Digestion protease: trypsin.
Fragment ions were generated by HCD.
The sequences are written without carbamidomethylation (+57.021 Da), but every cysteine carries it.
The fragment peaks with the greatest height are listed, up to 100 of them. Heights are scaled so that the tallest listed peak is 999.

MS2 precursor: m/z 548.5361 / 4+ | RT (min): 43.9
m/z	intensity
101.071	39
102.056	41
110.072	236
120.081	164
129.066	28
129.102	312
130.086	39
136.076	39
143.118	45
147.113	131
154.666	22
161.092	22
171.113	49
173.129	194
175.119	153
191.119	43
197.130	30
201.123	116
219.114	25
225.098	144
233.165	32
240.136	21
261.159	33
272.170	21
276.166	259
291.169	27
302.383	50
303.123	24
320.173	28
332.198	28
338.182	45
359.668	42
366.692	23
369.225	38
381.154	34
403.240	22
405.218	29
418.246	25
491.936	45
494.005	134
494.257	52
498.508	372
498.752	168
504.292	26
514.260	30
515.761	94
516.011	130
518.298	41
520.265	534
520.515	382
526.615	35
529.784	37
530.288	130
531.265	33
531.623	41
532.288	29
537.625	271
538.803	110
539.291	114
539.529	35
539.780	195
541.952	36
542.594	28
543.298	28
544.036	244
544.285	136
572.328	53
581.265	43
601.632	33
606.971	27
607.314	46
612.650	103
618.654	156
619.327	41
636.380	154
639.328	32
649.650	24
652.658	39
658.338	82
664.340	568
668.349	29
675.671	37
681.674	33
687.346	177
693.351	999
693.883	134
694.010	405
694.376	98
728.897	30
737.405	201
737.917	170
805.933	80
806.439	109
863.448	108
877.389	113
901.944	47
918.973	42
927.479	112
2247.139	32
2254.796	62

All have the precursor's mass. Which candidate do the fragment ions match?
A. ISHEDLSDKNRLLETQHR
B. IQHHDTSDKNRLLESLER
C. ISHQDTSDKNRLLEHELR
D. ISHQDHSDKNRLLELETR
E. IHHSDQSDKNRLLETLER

It is D, ISHQDHSDKNRLLELETR.

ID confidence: confident, 99%
Annotated peaks: 101.07 is immonium Q; 102.06 is immonium E; 110.07 is immonium H; 173.13 is a2+; 175.12 is y1+; 201.12 is b2+; 225.10 is int. SH; 276.17 is y2+; 320.17 is b3-H2O+; 338.18 is b3+; 359.67 is b6++; 381.15 is int. HQD; 491.94 is y12+++; 498.51 is y16++++; 518.30 is y4+; 520.27 is y17++++; 520.52 is y17++++ iso1; 537.63 is y13+++; 544.04 is prec-H2O++++; 544.29 is prec-NH3++++; 572.33 is y9++; 581.27 is b5+; 618.65 is y15+++; 636.38 is y10++; 639.33 is b16+++; 664.34 is y16+++; 693.35 is y17+++; 693.88 is y11++; 728.90 is y12-NH3++; 737.41 is y12++; 805.93 is y13++; 806.44 is y13++ iso1; 863.45 is y14++; 918.97 is y15-NH3++; 927.48 is y15++